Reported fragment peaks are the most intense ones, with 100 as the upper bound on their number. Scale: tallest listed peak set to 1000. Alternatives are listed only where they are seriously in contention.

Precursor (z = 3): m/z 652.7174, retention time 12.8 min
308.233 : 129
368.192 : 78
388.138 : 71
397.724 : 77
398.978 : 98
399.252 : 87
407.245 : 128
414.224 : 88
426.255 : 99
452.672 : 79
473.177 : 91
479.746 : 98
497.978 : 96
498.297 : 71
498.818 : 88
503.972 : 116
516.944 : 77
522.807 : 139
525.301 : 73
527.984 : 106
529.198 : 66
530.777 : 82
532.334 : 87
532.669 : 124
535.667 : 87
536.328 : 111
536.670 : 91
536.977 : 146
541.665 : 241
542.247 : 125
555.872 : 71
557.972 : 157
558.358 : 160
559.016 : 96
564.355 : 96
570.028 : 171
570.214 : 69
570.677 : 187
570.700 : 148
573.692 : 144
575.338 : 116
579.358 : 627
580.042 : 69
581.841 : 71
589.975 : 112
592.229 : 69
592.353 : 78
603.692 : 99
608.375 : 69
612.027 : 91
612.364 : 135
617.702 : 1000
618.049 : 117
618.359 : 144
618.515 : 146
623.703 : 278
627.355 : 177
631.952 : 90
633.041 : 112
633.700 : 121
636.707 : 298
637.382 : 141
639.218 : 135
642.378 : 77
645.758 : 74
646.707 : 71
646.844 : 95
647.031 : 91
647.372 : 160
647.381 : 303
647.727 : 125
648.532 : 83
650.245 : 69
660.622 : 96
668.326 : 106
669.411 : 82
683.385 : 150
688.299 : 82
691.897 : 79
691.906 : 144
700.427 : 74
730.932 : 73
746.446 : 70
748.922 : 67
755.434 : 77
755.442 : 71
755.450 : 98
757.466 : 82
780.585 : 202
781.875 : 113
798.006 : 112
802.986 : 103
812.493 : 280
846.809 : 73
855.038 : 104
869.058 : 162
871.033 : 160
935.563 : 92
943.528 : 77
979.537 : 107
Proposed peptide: KNRIDIANTRAKKLIDS
Estimated confidence: highly likely
Next best: none found
Chemical formula: C83H150N28O26
Monoisotopic mass: 1955.1276 Da
Share of listed intensity explained: 8%
Backbone bonds with an ion: 4 of 16
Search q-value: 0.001
Precursor neutral mass: 1955.130 Da
Residues whose order the peaks leave open: K1-R3, I4-D5, I6-K12, L14-S17
Peak assignments: 397.724 (b7-NH3²⁺), 399.252 (b3), 575.338 (y5), 618.359 (b11-H2O²⁺), 627.355 (b5), 646.707 (precursor-H2O³⁺), 647.031 (precursor-NH3³⁺), 746.446 (b13-H2O²⁺), 755.450 (b13²⁺), 802.986 (b14-H2O²⁺)

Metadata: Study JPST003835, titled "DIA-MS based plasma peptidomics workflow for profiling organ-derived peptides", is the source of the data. The sample was taken from Mus musculus. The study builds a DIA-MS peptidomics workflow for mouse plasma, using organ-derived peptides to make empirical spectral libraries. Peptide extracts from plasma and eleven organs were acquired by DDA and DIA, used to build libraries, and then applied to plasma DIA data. Experimental condition: material: kidney; extract: endogenous peptide extract. No digest: the peptides were measured without adding a protease. The mass spectrometer was timsTOF HT.